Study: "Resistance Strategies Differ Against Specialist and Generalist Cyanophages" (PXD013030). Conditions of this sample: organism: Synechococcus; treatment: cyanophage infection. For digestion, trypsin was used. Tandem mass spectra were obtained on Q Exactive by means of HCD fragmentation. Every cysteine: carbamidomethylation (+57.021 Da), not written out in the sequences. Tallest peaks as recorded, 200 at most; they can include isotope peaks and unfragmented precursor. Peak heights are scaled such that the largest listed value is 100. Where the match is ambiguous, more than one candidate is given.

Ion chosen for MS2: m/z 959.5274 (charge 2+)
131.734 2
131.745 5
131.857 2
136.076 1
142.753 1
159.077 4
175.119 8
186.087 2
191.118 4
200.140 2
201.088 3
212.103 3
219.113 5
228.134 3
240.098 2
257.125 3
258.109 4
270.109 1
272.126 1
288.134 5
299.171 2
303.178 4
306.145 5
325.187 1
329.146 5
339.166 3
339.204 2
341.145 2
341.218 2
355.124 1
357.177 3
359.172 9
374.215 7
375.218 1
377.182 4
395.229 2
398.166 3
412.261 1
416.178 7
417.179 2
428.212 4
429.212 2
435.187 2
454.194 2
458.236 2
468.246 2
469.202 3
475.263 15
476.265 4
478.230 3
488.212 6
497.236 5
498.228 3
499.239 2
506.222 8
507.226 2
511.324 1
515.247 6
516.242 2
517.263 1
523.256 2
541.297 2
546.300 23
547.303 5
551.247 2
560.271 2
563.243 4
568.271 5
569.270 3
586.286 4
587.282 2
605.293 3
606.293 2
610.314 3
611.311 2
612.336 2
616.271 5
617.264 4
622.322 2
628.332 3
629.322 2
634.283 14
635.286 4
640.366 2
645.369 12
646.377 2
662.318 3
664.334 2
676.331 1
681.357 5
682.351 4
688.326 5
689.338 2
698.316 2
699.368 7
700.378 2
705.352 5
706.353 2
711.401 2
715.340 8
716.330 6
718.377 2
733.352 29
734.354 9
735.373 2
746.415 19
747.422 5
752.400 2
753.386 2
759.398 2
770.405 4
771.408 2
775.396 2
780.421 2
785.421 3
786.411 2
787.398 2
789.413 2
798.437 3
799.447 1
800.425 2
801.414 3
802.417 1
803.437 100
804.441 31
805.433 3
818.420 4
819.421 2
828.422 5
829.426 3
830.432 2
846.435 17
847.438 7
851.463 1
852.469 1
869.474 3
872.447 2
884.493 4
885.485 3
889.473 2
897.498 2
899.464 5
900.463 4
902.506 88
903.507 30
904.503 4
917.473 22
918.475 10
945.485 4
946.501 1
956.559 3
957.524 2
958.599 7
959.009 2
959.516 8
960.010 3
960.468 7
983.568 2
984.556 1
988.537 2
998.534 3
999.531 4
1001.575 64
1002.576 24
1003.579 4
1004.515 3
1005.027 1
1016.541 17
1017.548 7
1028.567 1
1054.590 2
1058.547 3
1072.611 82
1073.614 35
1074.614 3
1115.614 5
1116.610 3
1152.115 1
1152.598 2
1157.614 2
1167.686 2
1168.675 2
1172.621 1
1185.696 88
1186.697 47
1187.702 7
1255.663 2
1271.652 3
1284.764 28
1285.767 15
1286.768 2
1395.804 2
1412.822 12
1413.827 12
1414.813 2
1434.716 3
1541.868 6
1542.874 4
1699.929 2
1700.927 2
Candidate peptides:
* AFSAEQVLAVVGTVATAQR (prob. 99%)
Modifications: none | Bonds covered: 17 of 18 | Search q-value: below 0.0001 | Observed mass: 1917.040 Da
Matched peaks: internal-SA at 159.077; y1 at 175.119; a2 at 191.118; internal-QV-CO at 200.140; internal-AE at 201.088; b2 at 219.113; internal-QV at 228.134; internal-EQ-H2O at 240.098; internal-EQ at 258.109; b3-H2O at 288.134; y2 at 303.178; b3 at 306.145; internal-AEQ at 329.146; internal-EQV-H2O at 339.166; internal-QVL at 341.218; internal-EQV at 357.177; b4-H2O at 359.172; y3 at 374.215; y3 iso1 at 375.218; b4 at 377.182; internal-SAEQ at 416.178; internal-SAEQ iso1 at 417.179; internal-AEQV at 428.212; internal-FSAE at 435.187; y4-NH3 at 458.236; y4 at 475.263; y4 iso1 at 476.265; a5 at 478.230; b5-H2O at 488.212; b5 at 506.222; b5 iso1 at 507.226; y5 at 546.300; y5 iso1 at 547.303; a6 at 606.293; b6-H2O at 616.271; b6 at 634.283; b6 iso1 at 635.286; y6 at 645.369; y6 iso1 at 646.377; a7 at 705.352; a7 iso1 at 706.353; b7-H2O at 715.340; b7-NH3 at 716.330; b7 at 733.352; b7 iso1 at 734.354; y7 at 746.415; y7 iso1 at 747.422; y8-H2O at 785.421; y8-NH3 at 786.411; y16-NH3++ at 798.437; y8 at 803.437; y8 iso1 at 804.441; b8-H2O at 828.422; b8-H2O iso1 at 829.426; b8-H2O iso2 at 830.432; b8 at 846.435; b8 iso1 at 847.438; y9-H2O at 884.493; a9 at 889.473; b9-H2O at 899.464; b9-H2O iso1 at 900.463; y9 at 902.506; y9 iso1 at 903.507; y9 iso2 at 904.503; b9 at 917.473; b9 iso1 at 918.475; y10-H2O at 983.568; y10-NH3 at 984.556; b10-H2O at 998.534; b10-H2O iso1 at 999.531; y10 at 1001.575; y10 iso1 at 1002.576; y10 iso2 at 1003.579; b10 at 1016.541; b10 iso1 at 1017.548; y11 at 1072.611; y11 iso1 at 1073.614; y11 iso2 at 1074.614; b11 at 1115.614; b11 iso1 at 1116.610; y12-H2O at 1167.686; b12 at 1172.621; y12 at 1185.696; y12 iso1 at 1186.697; y12 iso2 at 1187.702; b13-H2O at 1255.663; y13 at 1284.764; y13 iso1 at 1285.767; y13 iso2 at 1286.768; y14-NH3 at 1395.804; y14 at 1412.822; y14 iso1 at 1413.827; y15 at 1541.868; y15 iso1 at 1542.874; y17 at 1699.929; y17 iso1 at 1700.927